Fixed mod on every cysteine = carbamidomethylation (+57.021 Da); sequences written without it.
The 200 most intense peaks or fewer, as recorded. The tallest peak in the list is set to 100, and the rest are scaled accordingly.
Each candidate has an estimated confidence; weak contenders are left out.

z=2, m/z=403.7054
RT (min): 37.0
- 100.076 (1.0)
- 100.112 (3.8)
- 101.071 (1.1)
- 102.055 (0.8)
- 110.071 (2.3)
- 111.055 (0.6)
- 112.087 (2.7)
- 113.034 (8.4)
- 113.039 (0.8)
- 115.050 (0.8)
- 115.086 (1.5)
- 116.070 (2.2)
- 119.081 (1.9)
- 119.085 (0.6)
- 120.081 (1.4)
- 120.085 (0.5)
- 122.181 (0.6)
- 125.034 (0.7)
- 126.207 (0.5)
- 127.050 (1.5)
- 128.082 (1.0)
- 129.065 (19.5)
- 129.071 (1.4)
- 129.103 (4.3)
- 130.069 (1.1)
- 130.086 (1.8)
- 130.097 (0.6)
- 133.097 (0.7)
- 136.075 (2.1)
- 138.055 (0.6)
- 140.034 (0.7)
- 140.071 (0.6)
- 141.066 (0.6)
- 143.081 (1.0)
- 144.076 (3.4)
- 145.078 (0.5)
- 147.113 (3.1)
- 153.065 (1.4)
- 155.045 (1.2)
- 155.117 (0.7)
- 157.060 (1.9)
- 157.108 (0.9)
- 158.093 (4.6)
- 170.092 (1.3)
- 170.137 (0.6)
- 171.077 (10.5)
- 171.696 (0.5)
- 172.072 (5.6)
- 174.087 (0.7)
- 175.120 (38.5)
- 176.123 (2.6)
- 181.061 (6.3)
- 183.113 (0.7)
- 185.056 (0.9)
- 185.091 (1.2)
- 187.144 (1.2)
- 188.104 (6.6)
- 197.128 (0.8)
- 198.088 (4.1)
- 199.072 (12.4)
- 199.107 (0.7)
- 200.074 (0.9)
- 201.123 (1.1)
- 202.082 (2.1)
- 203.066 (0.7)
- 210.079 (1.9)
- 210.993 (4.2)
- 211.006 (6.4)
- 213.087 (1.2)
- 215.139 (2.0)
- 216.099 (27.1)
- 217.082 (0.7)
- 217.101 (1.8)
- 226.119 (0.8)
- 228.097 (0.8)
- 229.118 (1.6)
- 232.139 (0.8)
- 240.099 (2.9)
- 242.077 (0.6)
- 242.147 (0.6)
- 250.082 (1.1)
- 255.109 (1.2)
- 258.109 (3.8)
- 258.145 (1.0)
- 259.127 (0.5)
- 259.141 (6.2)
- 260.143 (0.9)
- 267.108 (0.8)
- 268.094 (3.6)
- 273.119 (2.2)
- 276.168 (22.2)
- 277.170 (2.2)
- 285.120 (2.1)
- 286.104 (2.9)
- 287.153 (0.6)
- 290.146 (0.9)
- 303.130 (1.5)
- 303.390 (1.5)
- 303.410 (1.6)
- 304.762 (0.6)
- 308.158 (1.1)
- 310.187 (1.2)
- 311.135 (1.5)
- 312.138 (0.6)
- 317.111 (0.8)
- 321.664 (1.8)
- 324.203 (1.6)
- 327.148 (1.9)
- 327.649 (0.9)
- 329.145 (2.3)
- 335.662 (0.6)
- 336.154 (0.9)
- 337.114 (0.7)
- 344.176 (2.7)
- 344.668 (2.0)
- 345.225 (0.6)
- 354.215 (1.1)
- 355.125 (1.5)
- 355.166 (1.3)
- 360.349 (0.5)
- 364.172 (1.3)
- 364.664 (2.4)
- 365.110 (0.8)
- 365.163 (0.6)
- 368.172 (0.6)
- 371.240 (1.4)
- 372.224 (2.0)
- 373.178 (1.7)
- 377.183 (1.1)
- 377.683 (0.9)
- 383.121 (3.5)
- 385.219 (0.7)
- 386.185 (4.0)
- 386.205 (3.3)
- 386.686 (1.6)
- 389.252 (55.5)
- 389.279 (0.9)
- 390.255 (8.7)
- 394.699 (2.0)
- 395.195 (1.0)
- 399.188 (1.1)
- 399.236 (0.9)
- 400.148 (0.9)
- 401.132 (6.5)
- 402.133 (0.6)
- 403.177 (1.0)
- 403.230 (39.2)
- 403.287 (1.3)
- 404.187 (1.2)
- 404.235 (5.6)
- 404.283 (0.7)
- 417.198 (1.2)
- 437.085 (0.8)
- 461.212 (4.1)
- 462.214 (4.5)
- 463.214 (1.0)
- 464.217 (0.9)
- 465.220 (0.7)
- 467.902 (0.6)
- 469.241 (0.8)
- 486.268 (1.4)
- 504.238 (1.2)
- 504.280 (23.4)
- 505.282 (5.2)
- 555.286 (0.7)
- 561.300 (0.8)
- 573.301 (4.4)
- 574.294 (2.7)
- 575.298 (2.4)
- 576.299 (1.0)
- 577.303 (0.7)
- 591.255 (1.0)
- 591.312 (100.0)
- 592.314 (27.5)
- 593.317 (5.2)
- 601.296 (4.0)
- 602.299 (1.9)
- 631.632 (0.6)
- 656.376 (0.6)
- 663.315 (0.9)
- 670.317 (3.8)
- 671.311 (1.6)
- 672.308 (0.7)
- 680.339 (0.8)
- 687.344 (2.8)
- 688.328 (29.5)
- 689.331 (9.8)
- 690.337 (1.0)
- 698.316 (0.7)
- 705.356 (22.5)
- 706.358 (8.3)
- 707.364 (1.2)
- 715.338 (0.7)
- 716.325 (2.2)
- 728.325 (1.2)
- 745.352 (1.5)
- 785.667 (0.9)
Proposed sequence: TNSDLTR [very strong, 99%]
Modifications: none
Calculated monoisotopic mass: 805.3930 Da
Backbone bonds with an ion: 6 of 6
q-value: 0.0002
Identified fragments: 112.09 [imm. R-17], 157.11 [y1-18], 158.09 [y1-17], 174.09 [internal NS-28], 175.12 [y1], 176.12 [y1 isotope], 185.06 [internal SD-18], 187.14 [internal LT-28], 188.10 [a2], 197.13 [internal LT-18], 198.09 [b2-18], 199.07 [b2-17], 200.07 [b2-17 isotope], 201.12 [internal DL-28], 202.08 [internal NS], 203.07 [internal SD], 215.14 [internal LT], 216.10 [b2], 217.10 [b2 isotope], 229.12 [internal DL], 259.14 [y2-17], 260.14 [y2-17 isotope], 276.17 [y2], 277.17 [y2 isotope], 285.12 [b3-18], 286.10 [b3-17], 287.15 [y5-18^2+], 303.13 [b3], 317.11 [internal NSD], 344.18 [y6-18^2+], 344.67 [y6-17^2+], 371.24 [y3-18], 372.22 [y3-17], 389.25 [y3], 390.26 [y3 isotope], 394.70 [precursor-18^2+], 395.20 [precursor-17^2+], 400.15 [b4-18], 401.13 [b4-17], 402.13 [b4-17 isotope], 417.20 [internal SDLT], 486.27 [y4-18], 504.28 [y4], 505.28 [y4 isotope], 573.30 [y5-18], 591.31 [y5], 592.31 [y5 isotope], 593.32 [y5 2nd isotope], 687.34 [y6-18], 688.33 [y6-17], 689.33 [y6-17 isotope], 690.34 [y6-17 2nd isotope], 705.36 [y6], 706.36 [y6 isotope], 707.36 [y6 2nd isotope]

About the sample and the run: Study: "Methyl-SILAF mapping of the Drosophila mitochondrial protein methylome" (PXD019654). Species: Drosophila melanogaster. Proteolysis: trypsin. Fragmented by HCD.